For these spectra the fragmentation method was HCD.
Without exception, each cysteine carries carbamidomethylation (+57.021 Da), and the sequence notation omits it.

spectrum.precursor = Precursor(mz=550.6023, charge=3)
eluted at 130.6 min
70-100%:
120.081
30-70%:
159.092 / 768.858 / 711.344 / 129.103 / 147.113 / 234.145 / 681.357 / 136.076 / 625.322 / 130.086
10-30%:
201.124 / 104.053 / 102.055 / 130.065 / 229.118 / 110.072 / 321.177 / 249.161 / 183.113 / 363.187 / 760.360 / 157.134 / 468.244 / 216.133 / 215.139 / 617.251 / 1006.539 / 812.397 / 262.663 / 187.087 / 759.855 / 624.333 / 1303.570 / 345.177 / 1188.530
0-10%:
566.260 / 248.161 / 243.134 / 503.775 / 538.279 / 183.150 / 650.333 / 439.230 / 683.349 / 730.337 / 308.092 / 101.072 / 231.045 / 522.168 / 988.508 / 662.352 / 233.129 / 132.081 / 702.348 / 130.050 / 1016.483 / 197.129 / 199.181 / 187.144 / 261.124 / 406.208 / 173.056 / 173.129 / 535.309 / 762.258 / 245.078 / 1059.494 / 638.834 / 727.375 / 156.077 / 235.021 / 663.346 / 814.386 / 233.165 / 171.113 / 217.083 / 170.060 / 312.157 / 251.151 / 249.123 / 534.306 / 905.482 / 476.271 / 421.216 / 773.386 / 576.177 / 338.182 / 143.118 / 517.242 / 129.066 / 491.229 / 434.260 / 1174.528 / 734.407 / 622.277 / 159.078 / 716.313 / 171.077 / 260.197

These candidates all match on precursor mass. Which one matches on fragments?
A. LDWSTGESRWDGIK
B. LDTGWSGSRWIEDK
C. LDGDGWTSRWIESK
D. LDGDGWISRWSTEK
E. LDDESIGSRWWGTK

Answer: C
Tally of matched b and y ions: 5 for A, 4 for B, 13 for C, 7 for D and 6 for E.

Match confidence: very high, 99%
Annotated peaks:
Imm-E 102.055
y1-H2O 129.103
y1-NH3 130.086
y1 147.113
Imm-W 159.092
a2 201.124
y2-H2O 216.133
b2 229.118
y2 234.145
y3-H2O 345.177
y3 363.187
y4 476.271
y8^2 503.775
y10^2 625.322
y5 662.352
y12-H2O^2 702.348
y12^2 711.344
y13-H2O^2 759.855
y13-H2O^2 13C 760.360
y13^2 768.858
y7 905.482
y8 1006.539
b10 1174.528